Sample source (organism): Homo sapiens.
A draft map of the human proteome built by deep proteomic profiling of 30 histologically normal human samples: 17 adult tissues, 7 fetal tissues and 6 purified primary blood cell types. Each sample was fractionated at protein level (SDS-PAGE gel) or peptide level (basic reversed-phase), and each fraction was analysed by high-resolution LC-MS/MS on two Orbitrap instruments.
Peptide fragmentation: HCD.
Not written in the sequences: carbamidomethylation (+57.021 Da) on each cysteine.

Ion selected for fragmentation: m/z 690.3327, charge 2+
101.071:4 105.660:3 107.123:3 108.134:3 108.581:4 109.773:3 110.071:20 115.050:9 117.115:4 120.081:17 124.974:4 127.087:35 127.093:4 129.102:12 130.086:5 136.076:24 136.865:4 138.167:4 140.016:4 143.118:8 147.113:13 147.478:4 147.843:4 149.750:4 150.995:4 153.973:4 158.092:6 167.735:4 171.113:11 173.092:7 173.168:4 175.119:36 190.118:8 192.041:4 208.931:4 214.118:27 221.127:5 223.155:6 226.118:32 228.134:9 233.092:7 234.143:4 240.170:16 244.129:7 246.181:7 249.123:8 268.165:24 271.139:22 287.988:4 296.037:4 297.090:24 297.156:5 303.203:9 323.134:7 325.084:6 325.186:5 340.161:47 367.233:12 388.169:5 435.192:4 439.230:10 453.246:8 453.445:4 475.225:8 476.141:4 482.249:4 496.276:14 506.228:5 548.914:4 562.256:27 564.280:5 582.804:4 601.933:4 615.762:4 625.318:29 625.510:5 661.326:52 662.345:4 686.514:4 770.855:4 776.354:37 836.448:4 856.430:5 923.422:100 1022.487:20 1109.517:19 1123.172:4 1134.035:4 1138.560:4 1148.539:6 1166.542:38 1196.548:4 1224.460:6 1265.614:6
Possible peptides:
#1 (carb)-AVGSVFDVSNADR (prob. 0.99)
Chemical formula: C57H90N18O22; Error: +2.3 ppm; Share of listed intensity explained: 50%; Source protein: Creatine kinase M-type (CKM, P06732); Location: 329-341; Order not shown by the fragments: N10-D12
What each peak is: b1+ 115.050; immonium F 120.081; y1-NH3+ 158.092; y1+ 175.119; b2+ 214.118; int(VGS-H2O) 226.118; int(VGS) 244.129; b3+ 271.139; b4-H2O+ 340.161; b5-H2O+ 439.230; y4+ 475.225; y5+ 562.256; y6+ 661.326; y7+ 776.354; y8+ 923.422; y9+ 1022.487; y10+ 1109.517; y11-H2O+ 1148.539; y11+ 1166.542; y12+ 1265.614